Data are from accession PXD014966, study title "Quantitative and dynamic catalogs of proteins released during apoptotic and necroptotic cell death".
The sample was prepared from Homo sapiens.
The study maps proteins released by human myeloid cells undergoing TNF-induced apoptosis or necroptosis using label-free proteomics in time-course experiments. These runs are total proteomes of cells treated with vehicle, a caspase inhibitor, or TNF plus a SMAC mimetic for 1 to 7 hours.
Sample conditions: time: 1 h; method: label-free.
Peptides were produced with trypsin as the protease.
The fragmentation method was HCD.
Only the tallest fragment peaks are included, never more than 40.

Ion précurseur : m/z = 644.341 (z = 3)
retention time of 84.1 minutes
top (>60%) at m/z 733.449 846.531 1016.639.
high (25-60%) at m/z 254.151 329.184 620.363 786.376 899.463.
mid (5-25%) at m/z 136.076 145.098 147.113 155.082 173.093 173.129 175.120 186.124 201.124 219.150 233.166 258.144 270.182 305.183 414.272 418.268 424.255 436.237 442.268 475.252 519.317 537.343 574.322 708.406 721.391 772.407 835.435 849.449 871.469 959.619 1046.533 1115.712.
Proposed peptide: AGDLRDTGIFLDLM[+15.9949]HLK
Conf.: probable, 90%
Alternatives: none
Modifications: oxidation on M14
Bonds covered: 5 of 16
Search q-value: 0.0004
Source protein: X-ray repair cross-complementing protein 6 (XRCC6, P12956)
Protein positions: 190-206
Precursor neutral mass: 1930.001 Da
Annotated peaks:
ion	m/z
y1 +K	147.113
y6	772.407
b8	786.376
b9 +I	899.463
b10 +F	1046.533
y6-CH4SO	708.406
a9	871.469
Another precursor seems to contribute: ATVGILITTIASK, charge 2, m/z 644.40; its peaks: b2 173.093, y3 305.183, b4 329.184, y4 418.268, b5 442.268, y5 519.317, y6 620.363, y7 733.449, y8 846.531, y9 959.619, y10 1016.639, y11 1115.712